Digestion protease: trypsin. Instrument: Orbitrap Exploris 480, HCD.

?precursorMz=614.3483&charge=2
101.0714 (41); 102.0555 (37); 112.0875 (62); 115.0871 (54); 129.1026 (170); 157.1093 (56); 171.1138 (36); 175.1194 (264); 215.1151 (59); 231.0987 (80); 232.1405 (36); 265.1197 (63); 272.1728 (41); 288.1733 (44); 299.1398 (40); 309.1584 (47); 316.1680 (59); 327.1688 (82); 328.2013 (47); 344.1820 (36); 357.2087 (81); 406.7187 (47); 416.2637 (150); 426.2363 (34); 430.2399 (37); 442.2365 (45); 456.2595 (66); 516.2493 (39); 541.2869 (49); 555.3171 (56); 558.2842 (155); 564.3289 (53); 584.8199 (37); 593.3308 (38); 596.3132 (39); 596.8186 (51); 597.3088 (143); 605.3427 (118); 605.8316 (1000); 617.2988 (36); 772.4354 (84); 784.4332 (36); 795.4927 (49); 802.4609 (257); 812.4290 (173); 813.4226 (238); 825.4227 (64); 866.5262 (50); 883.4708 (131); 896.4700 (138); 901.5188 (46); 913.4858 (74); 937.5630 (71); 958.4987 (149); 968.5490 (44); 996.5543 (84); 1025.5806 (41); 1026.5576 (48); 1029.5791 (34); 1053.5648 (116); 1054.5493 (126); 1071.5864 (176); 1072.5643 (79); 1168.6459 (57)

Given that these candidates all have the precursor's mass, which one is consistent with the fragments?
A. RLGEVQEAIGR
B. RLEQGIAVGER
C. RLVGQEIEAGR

Option: A; peptide: RLGEVQEAIGR. Matched b and y fragment ions: 13 for A, 4 for B and 6 for C.

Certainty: 0.99
Annotated peaks: 101.0714: immonium Q | 102.0555: immonium E | 112.0875: immonium R-NH3 | 157.1093: y1-H2O | 171.1138: internal LG | 175.1194: y1 | 215.1151: y2-NH3 | 232.1405: y2 | 328.2013: y3-NH3 | 406.7187: b7++ | 416.2637: y4 | 442.2365: b8++ | 456.2595: b4 | 605.3427: prec-H2O++ | 605.8316: prec-NH3++ | 772.4354: y7 | 784.4332: a7 | 812.4290: b7 | 883.4708: b8 | 958.4987: y9 | 996.5543: b9 | 1025.5806: a10 | 1053.5648: b10 | 1054.5493: y10-NH3 | 1071.5864: y10